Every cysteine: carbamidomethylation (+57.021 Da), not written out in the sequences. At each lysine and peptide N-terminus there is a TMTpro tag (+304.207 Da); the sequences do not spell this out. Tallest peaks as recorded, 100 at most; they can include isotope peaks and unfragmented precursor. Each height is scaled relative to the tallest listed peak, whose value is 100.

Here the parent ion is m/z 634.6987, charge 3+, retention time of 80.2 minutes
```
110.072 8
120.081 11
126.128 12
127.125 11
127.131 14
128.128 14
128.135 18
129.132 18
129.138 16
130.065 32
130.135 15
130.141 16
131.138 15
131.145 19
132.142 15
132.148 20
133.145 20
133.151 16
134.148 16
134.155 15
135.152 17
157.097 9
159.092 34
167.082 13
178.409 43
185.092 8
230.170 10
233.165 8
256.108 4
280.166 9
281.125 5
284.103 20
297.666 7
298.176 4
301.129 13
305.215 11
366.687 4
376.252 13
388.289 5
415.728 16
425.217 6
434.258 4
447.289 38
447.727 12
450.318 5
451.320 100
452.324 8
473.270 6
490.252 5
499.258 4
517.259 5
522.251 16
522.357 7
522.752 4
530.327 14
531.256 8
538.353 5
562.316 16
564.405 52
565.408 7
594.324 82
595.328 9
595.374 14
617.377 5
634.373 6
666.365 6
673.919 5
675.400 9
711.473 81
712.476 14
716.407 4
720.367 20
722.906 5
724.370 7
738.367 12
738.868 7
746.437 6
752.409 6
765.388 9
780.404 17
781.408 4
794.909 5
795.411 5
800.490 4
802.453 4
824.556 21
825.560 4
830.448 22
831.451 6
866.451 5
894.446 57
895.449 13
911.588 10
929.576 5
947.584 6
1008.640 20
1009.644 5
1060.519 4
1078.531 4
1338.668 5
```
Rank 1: AAM[+15.9949]WNPSIFLK
Estimated probability: 99%
Could also be: n/a
Mods: oxidation on M3 | Formula: C77[13C]14H142N16[15N]4O21S | Monoisotopic mass: 1901.0730 Da | Explained intensity: 71% | Cleavages seen: 10 of 10 | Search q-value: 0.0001 | Taxon: Homo sapiens | Precursor neutral mass: 1901.074 Da
Fragment assignments: 120.081 Imm-F; 126.128 reporter; 127.125 reporter; 127.131 reporter; 128.128 reporter; 128.135 reporter; 129.132 reporter; 129.138 reporter; 130.135 reporter; 130.141 reporter; 131.138 reporter; 131.145 reporter; 132.142 reporter; 132.148 reporter; 133.145 reporter; 133.151 reporter; 134.148 reporter; 134.155 reporter; 135.152 reporter; 157.097 internal-PS-CO; 159.092 Imm-W; 167.082 internal-PS-H2O; 185.092 internal-PS; 280.166 internal-PSI-H2O; 298.176 internal-PSI; 301.129 internal-WN; 305.215 whole tag; 376.252 b(1); 447.289 b(2); 451.320 y(1); 452.324 y(1) isotope; 530.327 b(3)-CH4SO; 564.405 y(2); 565.408 y(2) isotope; 594.324 b(3); 595.328 b(3) isotope; 711.473 y(3); 712.476 y(3) isotope; 716.407 b(4)-CH4SO; 752.409 a(4); 780.404 b(4); 781.408 b(4) isotope; 824.556 y(4); 825.560 y(4) isotope; 830.448 b(5)-CH4SO; 831.451 b(5)-CH4SO isotope; 866.451 a(5); 894.446 b(5); 895.449 b(5) isotope; 911.588 y(5); 1008.640 y(6); 1009.644 y(6) isotope; 1060.519 b(7)-H2O; 1078.531 b(7)

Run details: The sample comes from Homo sapiens. The enzyme used for digestion was trypsin. Mass spectrometer: Orbitrap Fusion Lumos. Fragmentation method: HCD.